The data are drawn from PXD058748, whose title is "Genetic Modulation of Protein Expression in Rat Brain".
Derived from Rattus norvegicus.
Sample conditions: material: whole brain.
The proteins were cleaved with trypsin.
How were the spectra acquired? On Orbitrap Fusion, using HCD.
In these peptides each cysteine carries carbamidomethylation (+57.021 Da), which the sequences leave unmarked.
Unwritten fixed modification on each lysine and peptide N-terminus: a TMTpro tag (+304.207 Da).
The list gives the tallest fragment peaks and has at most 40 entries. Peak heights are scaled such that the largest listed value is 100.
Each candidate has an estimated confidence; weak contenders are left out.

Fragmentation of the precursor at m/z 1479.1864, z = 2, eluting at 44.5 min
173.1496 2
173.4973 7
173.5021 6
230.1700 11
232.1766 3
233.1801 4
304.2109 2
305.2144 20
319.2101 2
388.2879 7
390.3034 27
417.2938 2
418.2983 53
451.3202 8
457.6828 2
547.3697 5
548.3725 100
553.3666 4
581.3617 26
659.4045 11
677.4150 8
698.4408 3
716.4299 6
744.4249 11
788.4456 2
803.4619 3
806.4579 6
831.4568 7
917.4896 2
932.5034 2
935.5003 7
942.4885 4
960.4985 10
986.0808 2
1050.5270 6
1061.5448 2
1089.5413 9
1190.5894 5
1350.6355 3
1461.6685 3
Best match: IYYSEETSSDQGNEDEEEPK
Estimated confidence: very high, 99%
Could also be: nothing close
Modifications: only the fixed ones; Molecular formula: C113[13C]14H191N25[15N]4O51; Protein: 1-phosphatidylinositol 4,5-bisphosphate phosphodiesterase gamma-1 (Plcg1, P10686); Order taken from the database: S8-Q11, G12-E14
Peak annotations: cleaved tag (305.2144), a1 (390.3034), b1 (418.2983), y1 (451.3202), y2 (548.3725), a2 (553.3666), b2 (581.3617), y3-H2O (659.4045), y3 (677.4150), a3 (716.4299), b3 (744.4249), y4-H2O (788.4456), a4 (803.4619), y4 (806.4579), b4 (831.4568), y5-H2O (917.4896), a5 (932.5034), y5 (935.5003), b5-H2O (942.4885), b5 (960.4985), y6 (1050.5270), a6 (1061.5448), b6 (1089.5413), b7 (1190.5894), y9 (1350.6355), b10-H2O (1461.6685)